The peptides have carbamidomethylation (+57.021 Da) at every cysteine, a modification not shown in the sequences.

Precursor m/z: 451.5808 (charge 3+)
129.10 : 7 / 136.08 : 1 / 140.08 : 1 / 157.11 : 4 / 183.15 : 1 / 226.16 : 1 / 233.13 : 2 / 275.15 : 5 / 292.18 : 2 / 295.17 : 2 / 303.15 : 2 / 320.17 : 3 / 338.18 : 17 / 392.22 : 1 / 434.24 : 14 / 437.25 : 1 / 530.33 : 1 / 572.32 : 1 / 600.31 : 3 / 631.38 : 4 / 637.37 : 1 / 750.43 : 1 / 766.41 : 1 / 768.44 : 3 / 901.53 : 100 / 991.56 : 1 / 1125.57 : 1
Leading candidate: KVNNEHTERIL
Conf.: 0.90
Elemental formula: C57H97N19O19 | Monoisotopic mass: 1351.7208 Da | Mass error: -0.2 ppm | Intensity explained: 6% | Bonds covered: 4 of 10 | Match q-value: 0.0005 | Measured neutral mass: 1351.721 Da | Cleavage: one end was not made by the enzyme | Order taken from the database: K1-V2, N3-E5, E8-L11
Identified fragments: 530.33 y(4) | 631.38 y(5) | 768.44 y(6) | 1125.57 y(9) | 750.43 y(6)-H2O

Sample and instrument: Sampled organism(s): Caenorhabditis elegans. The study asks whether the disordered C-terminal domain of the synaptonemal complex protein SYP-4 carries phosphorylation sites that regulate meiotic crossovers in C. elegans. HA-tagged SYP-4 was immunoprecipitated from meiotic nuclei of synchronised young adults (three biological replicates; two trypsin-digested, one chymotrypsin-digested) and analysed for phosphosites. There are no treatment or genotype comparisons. Recorded for this sample: strain: syp-4::ha(ie29); gfp::cosa-1(meIs8); genotype: HA-tagged SYP-4, GFP-tagged COSA-1; material: meiotic nuclei from germline; time: young adult (48 hours after L1); medium: peptone-enriched nematode growth medium with E. coli OP50; treatment: bait: anti-HA antibody (SYP-4::HA); extract: anti-HA immunoprecipitation, in-gel digestion. Proteolysis was carried out with chymotrypsin.